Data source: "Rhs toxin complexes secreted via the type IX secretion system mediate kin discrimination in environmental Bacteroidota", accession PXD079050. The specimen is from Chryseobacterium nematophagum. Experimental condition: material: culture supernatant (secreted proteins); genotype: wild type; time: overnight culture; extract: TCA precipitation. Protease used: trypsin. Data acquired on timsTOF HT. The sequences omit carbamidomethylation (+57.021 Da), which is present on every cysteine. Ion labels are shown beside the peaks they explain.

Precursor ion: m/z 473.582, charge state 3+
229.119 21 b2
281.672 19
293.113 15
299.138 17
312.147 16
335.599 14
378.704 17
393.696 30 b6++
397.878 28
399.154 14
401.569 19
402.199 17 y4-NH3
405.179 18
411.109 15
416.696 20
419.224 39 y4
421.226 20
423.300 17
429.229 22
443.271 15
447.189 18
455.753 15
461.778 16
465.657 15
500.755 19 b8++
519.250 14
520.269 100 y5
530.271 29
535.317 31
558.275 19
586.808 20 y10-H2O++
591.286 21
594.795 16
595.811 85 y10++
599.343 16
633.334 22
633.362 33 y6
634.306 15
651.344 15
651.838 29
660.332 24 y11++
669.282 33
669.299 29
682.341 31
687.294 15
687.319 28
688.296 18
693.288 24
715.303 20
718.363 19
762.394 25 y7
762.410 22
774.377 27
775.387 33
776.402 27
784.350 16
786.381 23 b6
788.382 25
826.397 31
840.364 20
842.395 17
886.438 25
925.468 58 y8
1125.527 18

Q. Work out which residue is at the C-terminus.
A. The residue is lysine (K).

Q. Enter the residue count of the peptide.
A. The peptide has 12 residues.

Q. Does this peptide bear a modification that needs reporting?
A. Negative.

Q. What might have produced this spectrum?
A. VEHKYEITNTGK
How sure: near certain, 99%

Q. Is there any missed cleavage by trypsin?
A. Count: 1. Location: after K4.

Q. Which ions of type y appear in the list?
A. y4, y5, y6, y7, y8, y10 and y11.

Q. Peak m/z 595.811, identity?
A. Ion: y10++. m/z: 595.811. Corresponds to the last 10 residues (HKYEITNTGK), charge 2+.

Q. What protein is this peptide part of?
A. DUF1573 domain-containing protein (D1632_17555, A0A3M7L889), residues 86 to 97.